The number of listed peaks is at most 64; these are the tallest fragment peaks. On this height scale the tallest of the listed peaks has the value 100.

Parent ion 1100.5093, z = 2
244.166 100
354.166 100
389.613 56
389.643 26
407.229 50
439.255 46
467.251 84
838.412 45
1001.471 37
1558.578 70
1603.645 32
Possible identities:
1) QELLLDDQEDYSGTWYPK 90%
PTMs: none | Elemental formula: C99H142N22O35 | Error: +1.5 ppm | Explained intensity: 69% | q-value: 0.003 | Protein: Lipocalin 13 (Obp2a, A6JTA2) | Taxon: Rattus norvegicus | Precursor neutral mass: 2199.004 Da | Termini: one end was not made by the enzyme
Labelled peaks: y2 = 244.166; y3 = 407.229; y7 = 838.412; y8 = 1001.471; y13 = 1603.645; b3-NH3 = 354.166; b4-NH3 = 467.251

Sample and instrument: Taxonomy: Rattus norvegicus. Experimental condition: method: nanoLC-MS/MS, data-dependent acquisition, label-free. The proteins were cleaved with trypsin.